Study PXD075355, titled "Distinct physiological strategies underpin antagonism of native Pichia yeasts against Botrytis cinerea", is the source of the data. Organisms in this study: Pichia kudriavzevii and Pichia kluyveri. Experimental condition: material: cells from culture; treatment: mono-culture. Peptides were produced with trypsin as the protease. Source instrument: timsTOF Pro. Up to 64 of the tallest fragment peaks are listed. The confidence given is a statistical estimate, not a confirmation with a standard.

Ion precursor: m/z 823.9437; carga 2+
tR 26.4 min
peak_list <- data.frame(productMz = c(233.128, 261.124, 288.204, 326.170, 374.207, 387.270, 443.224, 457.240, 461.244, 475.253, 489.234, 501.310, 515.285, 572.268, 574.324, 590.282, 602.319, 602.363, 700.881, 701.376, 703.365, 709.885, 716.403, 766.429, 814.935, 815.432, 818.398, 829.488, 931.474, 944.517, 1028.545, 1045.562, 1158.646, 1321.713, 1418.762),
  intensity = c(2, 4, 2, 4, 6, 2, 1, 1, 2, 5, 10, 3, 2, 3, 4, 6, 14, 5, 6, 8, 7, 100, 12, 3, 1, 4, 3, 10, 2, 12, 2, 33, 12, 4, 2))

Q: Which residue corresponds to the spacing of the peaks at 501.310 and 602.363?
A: The gap is 101.053, which matches threonine (T), residue mass 101.048.

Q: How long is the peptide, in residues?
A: 14 residues in total.

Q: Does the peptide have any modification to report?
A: No, none to report.

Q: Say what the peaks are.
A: 709.885 = y12(2+) | 1045.562 = y9 | 602.319 = b5 | 716.403 = y6 | 944.517 = y8 | 1158.646 = y10 | 829.488 = y7 | 489.234 = b4 | 701.376 = y12-NH3(2+) | 703.365 = b6 | 700.881 = y12-H2O(2+) | 590.282 = internal PYLTD | 374.207 = internal LPY | 475.253 = internal PYLT | 602.363 = y5 | 326.170 = b3 | 815.432 = precursor-NH3(2+) | 574.324 = a5 | 261.124 = internal PY | 1321.713 = y11 | 501.310 = y4 | 818.398 = b7 | 766.429 = y13(2+) | 233.128 = internal PY-CO | 1418.762 = y12 | 288.204 = y2 | 931.474 = b8 | 387.270 = y3 | 1028.545 = y9-NH3 | 814.935 = precursor-H2O(2+) | 443.224 = internal LNTN

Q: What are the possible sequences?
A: DLPYLTDLNTNVLR (very strong, 99%)

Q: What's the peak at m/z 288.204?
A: For m/z 288.204, the assignment is y2: the last 2 residues (LR), charge 1+.

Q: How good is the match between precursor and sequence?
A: +3.2 ppm, based on a calculated m/z of 823.9410.

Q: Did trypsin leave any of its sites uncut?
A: There are none.